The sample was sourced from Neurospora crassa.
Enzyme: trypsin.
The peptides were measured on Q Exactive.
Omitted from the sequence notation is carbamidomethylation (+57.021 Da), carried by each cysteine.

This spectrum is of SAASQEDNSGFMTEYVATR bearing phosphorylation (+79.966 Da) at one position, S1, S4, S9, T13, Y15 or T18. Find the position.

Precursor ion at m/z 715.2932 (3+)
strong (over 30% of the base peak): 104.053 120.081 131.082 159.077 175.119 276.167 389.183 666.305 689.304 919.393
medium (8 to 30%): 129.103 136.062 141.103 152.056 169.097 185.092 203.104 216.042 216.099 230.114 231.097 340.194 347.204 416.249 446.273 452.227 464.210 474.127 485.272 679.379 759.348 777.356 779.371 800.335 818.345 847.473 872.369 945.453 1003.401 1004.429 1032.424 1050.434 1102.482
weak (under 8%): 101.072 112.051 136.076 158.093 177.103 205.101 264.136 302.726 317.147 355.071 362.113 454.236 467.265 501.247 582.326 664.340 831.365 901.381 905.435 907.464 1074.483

For y5 at 689.304 and y6 at 818.345, Y15 gives a match and placement on T13 gives none. Take y2 at 276.167, y3 at 347.204 and y4 at 446.273: this evidence fits Y15 and not T18. Judged by y5 at 689.304, y6 at 818.345 and y7 at 919.393, the fit is to Y15 and not to S9. Y15 is the site: SAASQEDNSGFMTEY[Phospho]VATR.

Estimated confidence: 99%
Assignments: 101.072 Q immonium, 104.053 M immonium, 120.081 F immonium, 131.082 a2, 136.076 Y immonium, 158.093 y1-NH3, 159.077 b2, 175.119 y1, 203.104 internal-TE-CO, 216.042 Y(ph) immonium, 216.099 internal-SQ, 230.114 b3, 231.097 internal-TE, 276.167 y2, 317.147 b4, 347.204 y3, 446.273 y4, 474.127 internal-TEY[Phospho], 689.304 y5, 800.335 y6-H2O, 818.345 y6, 901.381 y7-H2O, 919.393 y7, 1032.424 y8-H2O, 1050.434 y8